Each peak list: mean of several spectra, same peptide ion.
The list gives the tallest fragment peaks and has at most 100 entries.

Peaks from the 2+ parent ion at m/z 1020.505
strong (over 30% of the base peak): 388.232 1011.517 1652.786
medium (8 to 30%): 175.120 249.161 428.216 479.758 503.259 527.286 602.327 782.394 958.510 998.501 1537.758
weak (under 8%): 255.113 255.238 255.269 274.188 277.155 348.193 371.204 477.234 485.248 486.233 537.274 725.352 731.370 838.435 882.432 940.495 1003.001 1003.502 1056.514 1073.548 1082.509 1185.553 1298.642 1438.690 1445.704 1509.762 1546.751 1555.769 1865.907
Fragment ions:
m/z 175.120: y1 +R
m/z 274.188: y2 +V
m/z 388.232: y3 +N
m/z 503.259: y4 +N(deam)
m/z 602.327: y5 +V
m/z 731.370: y6 +E
m/z 958.510: y8 +AR
m/z 479.758: y8^2
m/z 537.274: y9^2 +D
m/z 782.394: y13^2
m/z 882.432: y15^2 +AE
m/z 277.155: b2 +YI
m/z 348.193: b3 +A
m/z 477.234: b4 +E
m/z 725.352: b6 +TF
m/z 838.435: b7 +L
m/z 1082.509: b9 +ED
m/z 1438.690: b12 +ARE
m/z 1537.758: b13 +V
m/z 1652.786: b14 +N(deam)
m/z 1865.907: b16 +NV
m/z 371.204: y3-17
m/z 485.248: y4-18
m/z 486.233: y4-17
m/z 940.495: y8-18
m/z 1056.514: y9-17
m/z 1185.553: y10-17
m/z 1298.642: y11-17
m/z 1445.704: y12-17
m/z 1546.751: y13-17
m/z 249.161: a2
m/z 1509.762: a13
m/z 428.216: internal VN(deam)NV
Proposed sequence: YIAETFLEDAREVN(deam)NVR (confidence 99%)
Formula: C89H138N24O31
Cleavages seen: 13 of 16
Protein's organism: Escherichia coli
Stretches of unproven order: Y1-I2, T5-F6, A10-R11

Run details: The sample derives from Escherichia coli. Tandem mass spectra were obtained by HCD.